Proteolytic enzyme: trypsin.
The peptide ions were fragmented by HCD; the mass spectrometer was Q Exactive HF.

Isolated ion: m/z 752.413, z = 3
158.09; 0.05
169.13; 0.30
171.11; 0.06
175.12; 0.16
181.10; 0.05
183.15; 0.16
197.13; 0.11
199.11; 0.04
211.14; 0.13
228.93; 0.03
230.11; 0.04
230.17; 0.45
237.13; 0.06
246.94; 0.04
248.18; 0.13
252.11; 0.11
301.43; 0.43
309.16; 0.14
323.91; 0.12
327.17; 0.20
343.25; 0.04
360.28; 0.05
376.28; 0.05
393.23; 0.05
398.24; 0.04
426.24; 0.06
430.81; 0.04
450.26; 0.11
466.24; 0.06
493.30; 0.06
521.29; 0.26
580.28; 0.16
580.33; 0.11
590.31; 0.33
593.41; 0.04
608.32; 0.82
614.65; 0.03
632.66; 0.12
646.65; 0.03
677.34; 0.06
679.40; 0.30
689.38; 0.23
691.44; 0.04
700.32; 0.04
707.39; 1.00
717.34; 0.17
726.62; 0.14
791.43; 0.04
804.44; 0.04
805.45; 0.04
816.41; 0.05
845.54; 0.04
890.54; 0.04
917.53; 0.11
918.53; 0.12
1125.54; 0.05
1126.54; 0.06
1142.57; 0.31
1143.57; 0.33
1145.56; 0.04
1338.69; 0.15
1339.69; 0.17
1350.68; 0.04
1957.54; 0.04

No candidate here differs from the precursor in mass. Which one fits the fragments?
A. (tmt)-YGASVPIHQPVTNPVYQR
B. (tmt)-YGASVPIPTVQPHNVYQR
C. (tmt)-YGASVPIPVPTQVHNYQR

Option C, (tmt)-YGASVPIPVPTQVHNYQR. How many b and y ions match? 10 for A, 11 for B and 14 for C.

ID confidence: 0.99
Labelled peaks:
158.09	y1-NH3
169.13	internal-VP-CO
171.11	internal-PT-CO
175.12	y1
181.10	internal-PT-H2O
183.15	internal-PI-CO
197.13	internal-VP
199.11	internal-PT
211.14	internal-PI
230.11	internal-TQ
230.17	intact tag
237.13	internal-VH
252.11	internal-HN
309.16	internal-PTQ-H2O
327.17	internal-PTQ
393.23	b1
426.24	internal-VPTQ
450.26	b2
466.24	y3
493.30	a3
521.29	b3
580.28	y4
580.33	a4
590.31	b4-H2O
608.32	b4
677.34	internal-PTQVHN
679.40	a5
689.38	b5-H2O
700.32	y5-NH3
707.39	b5
717.34	y5
804.44	b6
805.45	b6 isotope
816.41	y6
917.53	b7
918.53	b7 isotope
1125.54	y9-NH3
1126.54	y9-NH3 isotope
1142.57	y9
1143.57	y9 isotope
1338.69	y11
1339.69	y11 isotope